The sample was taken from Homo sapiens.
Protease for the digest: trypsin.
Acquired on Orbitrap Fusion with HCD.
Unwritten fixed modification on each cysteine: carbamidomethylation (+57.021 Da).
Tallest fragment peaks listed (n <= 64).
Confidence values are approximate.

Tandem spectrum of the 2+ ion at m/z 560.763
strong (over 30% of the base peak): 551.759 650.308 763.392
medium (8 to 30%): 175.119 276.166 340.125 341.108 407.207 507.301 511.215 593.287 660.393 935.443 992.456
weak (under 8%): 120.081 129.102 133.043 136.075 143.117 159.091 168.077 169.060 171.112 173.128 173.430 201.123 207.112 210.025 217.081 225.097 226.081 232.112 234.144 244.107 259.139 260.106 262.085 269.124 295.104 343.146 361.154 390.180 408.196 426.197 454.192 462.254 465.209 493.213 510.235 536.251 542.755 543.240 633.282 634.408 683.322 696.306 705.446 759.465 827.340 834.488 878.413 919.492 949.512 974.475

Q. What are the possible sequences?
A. QGGDLGWMTR, probability 99%

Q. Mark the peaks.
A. 175.119 = y1 +R, 276.166 = y2 +T, 407.207 = y3 +M, 593.287 = y4 +W, 650.308 = y5 +G, 763.392 = y6 +L, 878.413 = y7 +D, 935.443 = y8 +G, 992.456 = y9 +G, 259.139 = y2-NH3, 390.180 = y3-NH3, 633.282 = y5-NH3, 168.077 = b2-H2O, 169.060 = b2-NH3, 225.097 = b3-H2O, 226.081 = b3-NH3, 340.125 = b4-H2O, 341.108 = b4-NH3, 454.192 = b5-NH3, 510.235 = b6-H2O, 511.215 = b6-NH3, 696.306 = b7-H2O, 551.759 = p-H2O++, 143.117 = internal LG-CO, 171.112 = internal LG, 244.107 = internal GW, 159.091 = Imm-W

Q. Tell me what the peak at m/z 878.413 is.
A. The ion y7 accounts for m/z 878.413: the last 7 residues (DLGWMTR), charge 1+.

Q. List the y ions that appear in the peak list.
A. y1, y2, y3, y4, y5, y6, y7, y8 and y9.

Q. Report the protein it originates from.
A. Peptidyl-prolyl cis-trans isomerase NIMA-interacting 4 (PIN4, Q9Y237), residues 78 to 87.

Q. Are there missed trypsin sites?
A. None were missed.